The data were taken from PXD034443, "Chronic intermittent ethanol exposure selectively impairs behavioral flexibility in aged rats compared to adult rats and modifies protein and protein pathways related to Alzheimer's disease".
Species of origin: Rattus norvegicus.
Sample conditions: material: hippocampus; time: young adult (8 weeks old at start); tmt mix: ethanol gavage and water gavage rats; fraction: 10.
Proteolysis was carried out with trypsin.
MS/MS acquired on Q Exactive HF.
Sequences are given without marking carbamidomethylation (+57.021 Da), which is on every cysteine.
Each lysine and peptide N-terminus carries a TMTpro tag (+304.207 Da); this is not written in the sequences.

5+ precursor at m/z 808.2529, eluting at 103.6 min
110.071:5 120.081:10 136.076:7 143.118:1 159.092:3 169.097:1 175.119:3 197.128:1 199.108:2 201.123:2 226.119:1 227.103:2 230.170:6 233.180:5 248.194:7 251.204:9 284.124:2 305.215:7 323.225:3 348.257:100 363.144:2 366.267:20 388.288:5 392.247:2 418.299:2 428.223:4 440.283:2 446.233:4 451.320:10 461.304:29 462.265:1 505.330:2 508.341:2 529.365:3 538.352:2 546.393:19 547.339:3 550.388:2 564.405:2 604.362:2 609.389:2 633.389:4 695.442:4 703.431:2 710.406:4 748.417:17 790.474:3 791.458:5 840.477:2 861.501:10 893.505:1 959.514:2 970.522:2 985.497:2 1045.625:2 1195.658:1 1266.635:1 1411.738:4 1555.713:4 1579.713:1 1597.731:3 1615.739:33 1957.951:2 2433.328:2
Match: EIYPYVIQELRPTLNELGISTPEELGLDKV 60%
Precursor neutral mass: 4036.228 Da
Peak annotations: intact tag at 305.215 | immonium Y at 136.076 | b3 at 710.406 | b2 at 547.339 | y2 at 550.388 | b5 at 970.522 | b18 at 2433.328